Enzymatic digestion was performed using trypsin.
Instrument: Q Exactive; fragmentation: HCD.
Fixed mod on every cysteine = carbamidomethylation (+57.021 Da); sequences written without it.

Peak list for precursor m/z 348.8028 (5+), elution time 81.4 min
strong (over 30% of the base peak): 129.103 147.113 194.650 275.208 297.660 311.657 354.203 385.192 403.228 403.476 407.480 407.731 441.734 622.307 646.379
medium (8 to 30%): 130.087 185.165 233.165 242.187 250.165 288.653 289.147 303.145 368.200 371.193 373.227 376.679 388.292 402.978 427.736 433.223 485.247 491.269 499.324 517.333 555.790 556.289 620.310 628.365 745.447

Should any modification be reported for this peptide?
No.

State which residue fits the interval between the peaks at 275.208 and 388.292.
Spacing 113.084 -> leucine or isoleucine (L/I), residue mass 113.084.

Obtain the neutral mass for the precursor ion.
Applying (m/z − 1.00728) × 5 yields 1738.978 Da.

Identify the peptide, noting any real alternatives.
#1 IQREAHFLVEELKK	0.99

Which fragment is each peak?
147.113 y(1), 275.208 y(2), 388.292 y(3), 194.650 y(3)^2+, 517.333 y(4), 646.379 y(5), 745.447 y(6), 373.227 y(6)^2+, 368.200 b(6)^2+, 441.734 b(7)^2+, 129.103 y(1)-H2O, 130.087 y(1)-NH3, 499.324 y(4)-H2O, 250.165 y(4)-H2O^2+, 628.365 y(5)-H2O, 433.223 b(7)-NH3^2+, 485.247 internal QREA

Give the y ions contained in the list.
y1, y2, y3, y4, y5 and y6.

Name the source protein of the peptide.
Cytochrome P450 2E1 (Cyp2e1, Q05421), residues 147 to 160.

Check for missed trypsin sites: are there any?
Total missed: 2 (after R3 and K13).